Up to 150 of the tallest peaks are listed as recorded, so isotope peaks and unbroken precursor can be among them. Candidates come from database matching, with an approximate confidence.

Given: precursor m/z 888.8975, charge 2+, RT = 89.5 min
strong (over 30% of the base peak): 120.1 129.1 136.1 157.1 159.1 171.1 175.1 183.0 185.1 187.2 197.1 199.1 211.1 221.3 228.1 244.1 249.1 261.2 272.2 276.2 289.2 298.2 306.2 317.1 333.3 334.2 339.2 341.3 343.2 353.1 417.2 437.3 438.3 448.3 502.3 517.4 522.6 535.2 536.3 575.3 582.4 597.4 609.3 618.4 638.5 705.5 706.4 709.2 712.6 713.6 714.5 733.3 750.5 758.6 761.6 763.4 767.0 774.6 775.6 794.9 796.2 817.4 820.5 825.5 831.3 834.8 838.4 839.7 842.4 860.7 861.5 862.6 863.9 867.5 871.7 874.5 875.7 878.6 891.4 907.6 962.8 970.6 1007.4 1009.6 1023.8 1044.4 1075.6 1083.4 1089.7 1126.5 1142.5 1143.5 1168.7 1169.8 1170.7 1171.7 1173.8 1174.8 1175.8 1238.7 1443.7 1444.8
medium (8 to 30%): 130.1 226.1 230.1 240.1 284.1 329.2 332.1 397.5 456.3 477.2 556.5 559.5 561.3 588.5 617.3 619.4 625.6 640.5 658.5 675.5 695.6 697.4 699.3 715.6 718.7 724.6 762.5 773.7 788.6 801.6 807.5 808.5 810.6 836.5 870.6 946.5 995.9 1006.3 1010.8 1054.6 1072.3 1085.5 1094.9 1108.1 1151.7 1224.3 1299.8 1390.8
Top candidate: WFFQNFSDGLSN(+0.98)GEK - very strong
Mass error: +0.7 ppm
Bonds covered: 10 of 14
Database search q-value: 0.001
Taxon: Toxoplasma gondii
Residues whose order the peaks leave open: W1-F2, F3-Q4, G9-L10, E14-K15
Annotation:
m/z 306.2: a2
m/z 120.1: F immonium
m/z 907.6: y9
m/z 705.5: y7
m/z 535.2: y5
m/z 448.3: y4
m/z 1168.7: y11
m/z 334.2: b2
m/z 333.3: y3
m/z 1169.8: y11 isotope
m/z 820.5: y8
m/z 1444.8: b12
m/z 276.2: y2
m/z 1443.7: y13
m/z 609.3: b4
m/z 706.4: y7 isotope
m/z 1151.7: y11-NH3
m/z 1072.3: b8
m/z 870.6: b6
m/z 1054.6: y10

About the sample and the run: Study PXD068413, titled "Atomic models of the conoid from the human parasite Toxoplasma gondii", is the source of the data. Source organism: Toxoplasma gondii. The sample was digested using trypsin. Instrument: Orbitrap Eclipse. The fragment scans are low resolution (about ±0.5 m/z).